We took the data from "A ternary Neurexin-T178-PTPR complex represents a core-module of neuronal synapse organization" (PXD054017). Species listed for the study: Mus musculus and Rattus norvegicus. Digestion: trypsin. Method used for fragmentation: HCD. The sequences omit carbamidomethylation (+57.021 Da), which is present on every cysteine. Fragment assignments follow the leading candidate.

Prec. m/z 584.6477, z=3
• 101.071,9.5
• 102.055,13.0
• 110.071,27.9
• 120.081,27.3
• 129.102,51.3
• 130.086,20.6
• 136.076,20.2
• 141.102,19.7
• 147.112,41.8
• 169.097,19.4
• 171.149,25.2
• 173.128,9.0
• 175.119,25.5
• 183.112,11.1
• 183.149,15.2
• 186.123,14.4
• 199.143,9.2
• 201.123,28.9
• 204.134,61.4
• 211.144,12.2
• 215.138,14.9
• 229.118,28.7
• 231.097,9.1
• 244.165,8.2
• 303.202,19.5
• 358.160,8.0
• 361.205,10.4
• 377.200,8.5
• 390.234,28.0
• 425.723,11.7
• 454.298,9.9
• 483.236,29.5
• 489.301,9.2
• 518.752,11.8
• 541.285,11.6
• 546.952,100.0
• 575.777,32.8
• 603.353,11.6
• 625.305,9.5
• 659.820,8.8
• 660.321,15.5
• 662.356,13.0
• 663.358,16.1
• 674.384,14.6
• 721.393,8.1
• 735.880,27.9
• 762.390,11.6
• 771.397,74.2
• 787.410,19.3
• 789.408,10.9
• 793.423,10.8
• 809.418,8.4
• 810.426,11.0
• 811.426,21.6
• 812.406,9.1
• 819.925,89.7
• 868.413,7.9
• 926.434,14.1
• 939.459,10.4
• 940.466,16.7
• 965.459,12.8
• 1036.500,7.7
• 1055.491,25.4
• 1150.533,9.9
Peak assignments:
102.055  imm E
129.102  y1-H2O
130.086  y1-NH3
147.112  y1
183.149  a2
186.123  y2-H2O
204.134  y2
211.144  b2
303.202  y3
390.234  y4
489.301  y5
546.952  y16³⁺
674.384  y7
735.880  y14²⁺
762.390  y15-H2O²⁺
771.397  y15²⁺
789.408  y8
819.925  y16²⁺
Peptide: IPALRGPEEDANVSVGK
Reliability: 99%
Modifications: none
Molecular formula: C75H126N22O26
Calculated monoisotopic mass: 1750.9214 Da
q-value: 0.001
Observed mass: 1750.921 Da
Stretches of unproven order: L4-E9, A11-N12